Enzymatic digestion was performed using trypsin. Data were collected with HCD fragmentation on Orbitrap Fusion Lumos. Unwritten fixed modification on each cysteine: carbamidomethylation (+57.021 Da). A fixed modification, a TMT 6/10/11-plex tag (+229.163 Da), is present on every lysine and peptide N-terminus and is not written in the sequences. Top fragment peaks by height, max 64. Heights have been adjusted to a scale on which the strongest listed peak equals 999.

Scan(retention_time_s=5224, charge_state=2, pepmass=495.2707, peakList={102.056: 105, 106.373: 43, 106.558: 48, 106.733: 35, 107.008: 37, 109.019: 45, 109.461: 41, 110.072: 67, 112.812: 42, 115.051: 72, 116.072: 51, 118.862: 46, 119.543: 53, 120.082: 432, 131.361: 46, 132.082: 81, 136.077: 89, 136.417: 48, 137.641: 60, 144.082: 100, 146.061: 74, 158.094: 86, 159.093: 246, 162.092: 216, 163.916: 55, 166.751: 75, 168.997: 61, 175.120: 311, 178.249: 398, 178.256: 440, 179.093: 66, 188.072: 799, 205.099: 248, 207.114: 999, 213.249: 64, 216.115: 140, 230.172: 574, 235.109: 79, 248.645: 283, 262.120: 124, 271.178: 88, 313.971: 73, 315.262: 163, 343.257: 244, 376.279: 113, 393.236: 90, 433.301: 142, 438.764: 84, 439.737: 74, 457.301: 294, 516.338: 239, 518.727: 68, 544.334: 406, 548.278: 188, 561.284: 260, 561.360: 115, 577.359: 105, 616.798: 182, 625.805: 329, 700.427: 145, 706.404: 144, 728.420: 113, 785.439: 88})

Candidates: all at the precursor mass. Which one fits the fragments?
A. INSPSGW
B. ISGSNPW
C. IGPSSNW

Answer: A (INSPSGW). Ion matches (b and y): 7 for A, 3 for B and 3 for C.

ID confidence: high
Fragment annotation: 230.17 intact tag, 544.33 b(3), 457.30 b(2), 205.10 y(1), 159.09 immonium W, 343.26 b(1), 516.34 a(3), 315.26 a(1), 700.43 a(5), 262.12 y(2), 728.42 b(5), 785.44 b(6)